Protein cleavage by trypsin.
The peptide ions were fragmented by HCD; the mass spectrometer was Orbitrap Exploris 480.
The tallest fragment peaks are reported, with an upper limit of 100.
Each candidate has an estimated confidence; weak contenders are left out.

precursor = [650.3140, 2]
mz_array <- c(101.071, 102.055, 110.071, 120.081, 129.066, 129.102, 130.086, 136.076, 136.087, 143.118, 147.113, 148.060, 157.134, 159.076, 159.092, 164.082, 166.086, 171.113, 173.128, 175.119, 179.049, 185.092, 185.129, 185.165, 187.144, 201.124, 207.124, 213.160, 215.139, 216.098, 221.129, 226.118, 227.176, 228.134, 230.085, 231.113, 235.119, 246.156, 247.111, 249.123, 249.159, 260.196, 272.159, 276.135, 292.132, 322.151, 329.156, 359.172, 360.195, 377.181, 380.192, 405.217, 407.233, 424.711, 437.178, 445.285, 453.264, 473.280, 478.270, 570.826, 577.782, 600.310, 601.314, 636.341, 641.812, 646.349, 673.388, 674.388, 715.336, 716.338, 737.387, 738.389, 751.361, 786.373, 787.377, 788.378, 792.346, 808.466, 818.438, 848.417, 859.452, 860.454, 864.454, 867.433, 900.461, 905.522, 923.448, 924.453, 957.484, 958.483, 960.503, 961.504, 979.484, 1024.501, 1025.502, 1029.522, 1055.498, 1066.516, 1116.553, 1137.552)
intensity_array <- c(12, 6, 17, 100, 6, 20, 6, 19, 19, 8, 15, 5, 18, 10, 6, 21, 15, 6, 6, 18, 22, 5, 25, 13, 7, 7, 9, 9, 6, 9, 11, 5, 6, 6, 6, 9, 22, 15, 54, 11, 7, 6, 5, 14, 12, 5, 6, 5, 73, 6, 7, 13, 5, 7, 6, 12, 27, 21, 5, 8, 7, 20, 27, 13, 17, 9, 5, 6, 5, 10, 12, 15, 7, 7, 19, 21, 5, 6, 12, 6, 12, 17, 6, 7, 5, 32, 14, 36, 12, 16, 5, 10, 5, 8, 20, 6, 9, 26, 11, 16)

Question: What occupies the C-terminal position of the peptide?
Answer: K = lysine.

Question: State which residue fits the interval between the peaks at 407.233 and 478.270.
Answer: The match is alanine (A): gap 71.037, residue mass 71.037.

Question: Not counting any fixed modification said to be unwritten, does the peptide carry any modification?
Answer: Yes. To report: oxidation on M11.

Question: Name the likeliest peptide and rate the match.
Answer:
1) GAFTGETSAAM(+15.99)LK (confident, 99%)

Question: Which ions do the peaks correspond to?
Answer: 101.071 a(2) | 102.055 immonium E | 120.081 immonium F | 129.066 b(2) | 129.102 y(1)-H2O | 130.086 y(1)-NH3 | 147.113 y(1) | 260.196 y(2) | 276.135 b(3) | 359.172 b(4)-H2O | 360.195 y(7)-H2O++ | 377.181 b(4) | 407.233 y(3) | 424.711 y(8)-H2O++ | 478.270 y(4) | 636.341 y(6) | 673.388 y(7)-CH4SO | 737.387 y(7) | 848.417 y(8)-H2O | 859.452 y(9)-CH4SO | 923.448 y(9) | 960.503 y(10)-CH4SO | 1024.501 y(10)

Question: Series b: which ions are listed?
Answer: b2, b3 and b4.

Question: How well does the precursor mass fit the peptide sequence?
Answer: By calculation the m/z is 650.3161, which means an error of -3.2 ppm.

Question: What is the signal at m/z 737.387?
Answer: Peak at m/z 737.387, assigned y(7): the last 7 residues (TSAAMLK), charge 1+.

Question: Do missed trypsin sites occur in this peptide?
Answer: No, none.